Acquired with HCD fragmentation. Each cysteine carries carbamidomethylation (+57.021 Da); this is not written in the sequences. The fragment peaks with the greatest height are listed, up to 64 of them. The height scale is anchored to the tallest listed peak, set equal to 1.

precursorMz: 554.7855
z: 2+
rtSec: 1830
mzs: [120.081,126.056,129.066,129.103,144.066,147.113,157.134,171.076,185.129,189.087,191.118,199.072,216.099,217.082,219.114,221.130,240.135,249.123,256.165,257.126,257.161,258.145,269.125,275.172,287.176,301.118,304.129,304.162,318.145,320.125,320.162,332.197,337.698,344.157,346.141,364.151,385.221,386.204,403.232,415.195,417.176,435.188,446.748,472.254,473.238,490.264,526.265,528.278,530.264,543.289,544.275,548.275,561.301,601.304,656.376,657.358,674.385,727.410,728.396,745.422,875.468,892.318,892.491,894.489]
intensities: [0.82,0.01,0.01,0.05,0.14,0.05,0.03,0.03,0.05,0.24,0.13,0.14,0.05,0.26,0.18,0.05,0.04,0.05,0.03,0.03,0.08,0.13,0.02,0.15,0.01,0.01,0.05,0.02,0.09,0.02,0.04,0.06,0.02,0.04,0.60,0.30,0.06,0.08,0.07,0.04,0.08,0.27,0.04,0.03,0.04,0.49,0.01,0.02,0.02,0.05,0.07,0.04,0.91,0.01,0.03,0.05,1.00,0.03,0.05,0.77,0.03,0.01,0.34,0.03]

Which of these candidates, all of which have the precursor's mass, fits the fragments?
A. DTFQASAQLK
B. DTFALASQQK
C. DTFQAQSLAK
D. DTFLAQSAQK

Answer: B

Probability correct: 99%
Interpreted peaks: 147.113 (y1), 275.172 (y2), 403.232 (y3), 490.264 (y4), 561.301 (y5), 674.385 (y6), 337.698 (y6²⁺), 745.422 (y7), 892.491 (y8), 446.748 (y8²⁺), 217.082 (b2), 364.151 (b3), 435.188 (b4), 548.275 (b5), 129.103 (y1-H2O), 257.161 (y2-H2O), 258.145 (y2-NH3), 385.221 (y3-H2O), 386.204 (y3-NH3), 472.254 (y4-H2O), 473.238 (y4-NH3), 543.289 (y5-H2O), 544.275 (y5-NH3), 656.376 (y6-H2O), 657.358 (y6-NH3), 727.410 (y7-H2O), 728.396 (y7-NH3), 875.468 (y8-NH3), 199.072 (b2-H2O), 346.141 (b3-H2O), 417.176 (b4-H2O), 530.264 (b5-H2O), 601.304 (b6-H2O), 189.087 (a2), 157.134 (AL-CO internal), 185.129 (AL internal), 191.118 (FA-CO internal), 216.099 (SQ internal), 219.114 (FA internal), 221.130 (TF-CO internal), 249.123 (TF internal), 256.165 (ALA internal), 257.126 (QQ internal), 320.162 (TFA internal), 332.197 (FAL internal), 344.157 (SQQ internal), 415.195 (ASQQ internal), 120.081 (F immonium)